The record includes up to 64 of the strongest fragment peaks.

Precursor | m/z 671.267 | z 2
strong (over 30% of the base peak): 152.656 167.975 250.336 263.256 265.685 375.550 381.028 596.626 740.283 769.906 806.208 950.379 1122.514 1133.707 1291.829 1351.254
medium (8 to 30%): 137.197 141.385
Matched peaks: y6 (740.283) | y8-H2O (950.379)
Likeliest peptide: EPM[Oxidation]EVDDDYGR
Reliability: tentative, 60%
Runners-up: n/a
Measured neutral mass: 1340.519 Da

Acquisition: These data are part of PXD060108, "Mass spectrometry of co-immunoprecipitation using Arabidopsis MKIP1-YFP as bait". The biological source of the sample is Arabidopsis thaliana. Conditions of this sample: strain: Col-0; extract: anti-YFP co-immunoprecipitate. The digesting enzyme was trypsin. Acquired on Q Exactive. The peak lists were processed by MaxQuant, which moves fragments of known charge to their 1+ m/z.